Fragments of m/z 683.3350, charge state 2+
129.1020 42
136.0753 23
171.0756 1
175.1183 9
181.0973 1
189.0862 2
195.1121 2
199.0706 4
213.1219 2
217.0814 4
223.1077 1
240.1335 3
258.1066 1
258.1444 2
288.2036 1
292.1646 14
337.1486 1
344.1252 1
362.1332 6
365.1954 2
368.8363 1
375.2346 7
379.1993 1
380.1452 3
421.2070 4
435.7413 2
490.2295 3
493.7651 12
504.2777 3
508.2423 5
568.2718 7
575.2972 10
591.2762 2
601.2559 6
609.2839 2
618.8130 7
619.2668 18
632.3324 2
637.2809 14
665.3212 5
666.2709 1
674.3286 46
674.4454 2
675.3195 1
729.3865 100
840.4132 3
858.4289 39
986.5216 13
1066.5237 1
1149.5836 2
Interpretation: ESYKEPQESLR
Reliability: 99%
Modifications: none
Mass error: -1.3 ppm
Bond coverage: 10 of 10
From protein: Mg-protoporphyrin IX chelatase (AXG93_698s1030, A0A176VEP4)
Protein positions: 324-334
Protein's organism: Marchantia polymorpha
Peaks accounted for:
y1: 175.12
y2: 288.20
y3: 375.23
y4: 504.28
y5: 632.33
y6: 729.39
y6^2: 365.20
y7: 858.43
y8: 986.52
y8^2: 493.77
y9: 1149.58
y9^2: 575.30
y10^2: 618.81
b2: 217.08
b3: 380.15
b4: 508.24
b5: 637.28
y7-18: 840.41
y7-17^2: 421.21
b2-18: 199.07
b3-18: 362.13
b4-18: 490.23
b5-18: 619.27
a2: 189.09
a5: 609.28
precursor-18^2: 674.33
internal KE-18: 240.13
internal QE: 258.11
internal KE: 258.14
internal YK: 292.16
internal SYK: 379.20
Y immonium: 136.08

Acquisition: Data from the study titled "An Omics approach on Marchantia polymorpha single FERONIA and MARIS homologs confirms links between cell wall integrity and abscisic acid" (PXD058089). The sample was obtained from Marchantia polymorpha. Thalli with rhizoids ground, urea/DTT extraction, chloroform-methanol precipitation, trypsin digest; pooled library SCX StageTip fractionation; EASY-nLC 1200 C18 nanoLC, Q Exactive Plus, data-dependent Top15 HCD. Enzymatic digestion was performed using trypsin. Instrument and fragmentation method: Q Exactive Plus, HCD.